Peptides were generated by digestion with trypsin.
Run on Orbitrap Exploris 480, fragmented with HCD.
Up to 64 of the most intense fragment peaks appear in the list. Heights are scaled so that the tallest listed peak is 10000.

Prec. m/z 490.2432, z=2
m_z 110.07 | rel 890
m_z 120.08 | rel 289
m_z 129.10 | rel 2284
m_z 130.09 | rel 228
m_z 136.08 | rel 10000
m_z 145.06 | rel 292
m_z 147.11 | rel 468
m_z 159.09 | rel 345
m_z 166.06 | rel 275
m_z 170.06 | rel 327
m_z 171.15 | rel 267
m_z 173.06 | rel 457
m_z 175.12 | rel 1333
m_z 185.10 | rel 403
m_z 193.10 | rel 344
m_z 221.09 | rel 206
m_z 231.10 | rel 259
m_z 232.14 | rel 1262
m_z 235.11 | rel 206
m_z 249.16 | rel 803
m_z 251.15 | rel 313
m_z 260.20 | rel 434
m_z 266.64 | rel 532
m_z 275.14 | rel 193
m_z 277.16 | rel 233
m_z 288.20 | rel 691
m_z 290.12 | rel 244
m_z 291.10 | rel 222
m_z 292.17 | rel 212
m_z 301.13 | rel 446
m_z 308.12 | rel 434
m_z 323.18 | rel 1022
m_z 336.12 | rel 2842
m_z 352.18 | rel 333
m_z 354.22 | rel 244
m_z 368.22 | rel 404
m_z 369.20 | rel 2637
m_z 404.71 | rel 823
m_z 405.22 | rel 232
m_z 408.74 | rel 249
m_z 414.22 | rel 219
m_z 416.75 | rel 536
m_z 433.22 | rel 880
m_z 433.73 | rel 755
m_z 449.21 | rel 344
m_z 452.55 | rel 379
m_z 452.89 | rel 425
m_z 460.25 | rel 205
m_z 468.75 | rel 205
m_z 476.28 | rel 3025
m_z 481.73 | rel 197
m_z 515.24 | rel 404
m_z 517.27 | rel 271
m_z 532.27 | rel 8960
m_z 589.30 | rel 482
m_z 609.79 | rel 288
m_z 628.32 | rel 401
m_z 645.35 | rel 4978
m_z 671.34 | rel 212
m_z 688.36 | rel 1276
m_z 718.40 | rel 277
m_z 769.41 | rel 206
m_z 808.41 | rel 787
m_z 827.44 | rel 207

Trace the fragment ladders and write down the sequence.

Given a precursor m/z of 490.2432 and a charge of 2+, the neutral mass equals 978.472 Da.

For the y series, read from the C-terminus and start from water plus a proton (19.018):
y1 175.12: +156.10 = R
y2 232.14: +57.02 = G
y3 369.20: +137.06 = H
y4 532.27: +163.07 = Y
y5 645.35: +113.08 = L/I
y6 808.41: +163.06 = Y
From the end of the y ladder to the whole peptide (MH+): 171.07 = a gap, perhaps G + N

Sequence with mass gaps: [171.07]YLYHGR. L = Leu or Ile.

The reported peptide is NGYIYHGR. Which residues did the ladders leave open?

NG weighs 171.064, for the gap of 171.07.
The whole peptide comes to 978.467 Da, against 978.472 measured.

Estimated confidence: almost certain, 99%
Peak annotations:
Imm-H: 110.07
Imm-Y: 136.08
y1: 175.12
GY-CO internal: 193.10
GY internal: 221.09
y2: 232.14
YI-CO internal: 249.16
y4^2: 266.64
YI internal: 277.16
YH internal: 301.13
y5^2: 323.18
y3-NH3: 352.18
y3: 369.20
y6^2: 404.71
IYH internal: 414.22
y7^2: 433.22
precursor-NH3^2: 481.73
y4-NH3: 515.24
y4: 532.27
y5-NH3: 628.32
y5: 645.35
y6: 808.41